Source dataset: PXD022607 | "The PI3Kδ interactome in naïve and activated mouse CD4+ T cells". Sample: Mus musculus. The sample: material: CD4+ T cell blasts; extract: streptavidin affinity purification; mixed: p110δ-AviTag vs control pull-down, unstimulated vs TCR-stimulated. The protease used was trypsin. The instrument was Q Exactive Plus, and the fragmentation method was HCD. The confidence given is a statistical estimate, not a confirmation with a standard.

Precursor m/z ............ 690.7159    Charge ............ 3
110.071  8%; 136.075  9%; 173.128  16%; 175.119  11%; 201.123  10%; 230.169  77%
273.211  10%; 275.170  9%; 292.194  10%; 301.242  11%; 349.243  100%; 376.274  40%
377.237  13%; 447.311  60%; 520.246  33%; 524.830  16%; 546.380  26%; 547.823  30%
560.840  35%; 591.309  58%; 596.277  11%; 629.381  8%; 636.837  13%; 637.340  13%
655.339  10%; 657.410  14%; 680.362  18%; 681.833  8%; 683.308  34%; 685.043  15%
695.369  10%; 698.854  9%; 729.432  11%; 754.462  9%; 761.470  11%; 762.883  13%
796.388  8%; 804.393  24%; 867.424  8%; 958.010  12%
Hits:
1) (+229.16)-YRYPGSLDQSQVAK(+229.16) (prob. 99%)
Modifications: a TMT 6/10/11-plex tag on the N-terminus and a TMT 6/10/11-plex tag on K14
Calculated mass: 2069.1311 Da
Matched intensity: 43%
Backbone bonds with an ion: 7 of 13
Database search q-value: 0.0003
Residues the ladder does not order: Y1-R2, Y3-D8
Fragment matches:
110.071  8% unknown; 136.075  9% Y immonium; 173.128  16% unknown; 175.119  11% unknown; 201.123  10% unknown; 230.169  77% whole tag
273.211  10% unknown; 275.170  9% b(2)++; 292.194  10% unknown; 301.242  11% unknown; 349.243  100% unknown; 376.274  40% y(1)+
377.237  13% unknown; 447.311  60% y(2)+; 520.246  33% unknown; 524.830  16% unknown; 546.380  26% y(3)+; 547.823  30% unknown
560.840  35% unknown; 591.309  58% b(8)++; 596.277  11% unknown; 629.381  8% unknown; 636.837  13% unknown; 637.340  13% unknown
655.339  10% b(9)++; 657.410  14% y(4)-NH3+; 680.362  18% unknown; 681.833  8% unknown; 683.308  34% unknown; 685.043  15% precursor-NH3+++
695.369  10% b(3)-NH3+; 698.854  9% b(10)++; 729.432  11% unknown; 754.462  9% unknown; 761.470  11% y(5)+; 762.883  13% b(11)++
796.388  8% unknown; 804.393  24% unknown; 867.424  8% unknown; 958.010  12% unknown